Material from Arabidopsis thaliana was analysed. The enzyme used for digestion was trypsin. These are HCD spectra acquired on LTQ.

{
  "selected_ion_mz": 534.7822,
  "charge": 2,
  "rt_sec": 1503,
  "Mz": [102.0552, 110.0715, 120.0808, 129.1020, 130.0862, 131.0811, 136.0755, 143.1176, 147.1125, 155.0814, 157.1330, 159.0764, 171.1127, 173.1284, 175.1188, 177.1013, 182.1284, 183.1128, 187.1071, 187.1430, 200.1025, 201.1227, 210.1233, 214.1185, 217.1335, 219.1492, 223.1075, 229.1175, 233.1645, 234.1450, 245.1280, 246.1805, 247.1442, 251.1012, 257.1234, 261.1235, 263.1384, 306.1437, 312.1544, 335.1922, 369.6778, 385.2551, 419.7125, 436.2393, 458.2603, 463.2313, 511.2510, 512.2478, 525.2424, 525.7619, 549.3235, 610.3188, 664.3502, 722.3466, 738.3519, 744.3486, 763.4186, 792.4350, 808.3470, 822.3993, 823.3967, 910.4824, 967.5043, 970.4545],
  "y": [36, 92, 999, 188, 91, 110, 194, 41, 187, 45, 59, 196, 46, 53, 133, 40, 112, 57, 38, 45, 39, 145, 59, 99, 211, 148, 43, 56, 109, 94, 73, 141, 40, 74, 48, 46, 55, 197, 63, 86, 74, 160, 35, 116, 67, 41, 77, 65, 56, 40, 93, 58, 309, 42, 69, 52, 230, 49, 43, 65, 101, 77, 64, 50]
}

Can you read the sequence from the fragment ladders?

The precursor m/z of 534.7822 at charge 2+ translates to a neutral mass of 1067.550 Da.

In the y series, reading runs from the C-terminus and begins at water plus a proton (19.018):
y1 147.1125: +128.0947 = K
y2 234.1450: +87.0325 = S
y3 335.1922: +101.0472 = T
y4 436.2393: +101.0471 = T
y5 549.3235: +113.0842 = L/I
y6 664.3502: +115.0267 = D
y7 763.4186: +99.0684 = V
y8 910.4824: +147.0638 = F
y9 967.5043: +57.0219 = G
Whole peptide (MH+) minus the last y ion: 101.05 = T

In the b series, reading runs from the N-terminus and begins at a proton (1.007):
b2 159.0764: +158.0691 = a gap that may be A + S, or G + T (this step gives no order)
b3 306.1437: +147.0673 = F

Result: TGFVDITTSK, 1067.550 Da (calculated). Telling L from I takes more than these masses.

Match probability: 0.99
What each peak is:
* 120.08 = imm(F)
* 129.10 = y1-H2O
* 130.09 = y1-NH3
* 131.08 = a2
* 147.11 = y1
* 159.08 = b2
* 201.12 = internal DI-CO
* 219.15 = internal FV-CO
* 229.12 = internal DI
* 234.15 = y2
* 247.14 = internal FV
* 306.14 = b3
* 335.19 = y3
* 436.24 = y4
* 549.32 = y5
* 664.35 = y6
* 763.42 = y7
* 910.48 = y8
* 967.50 = y9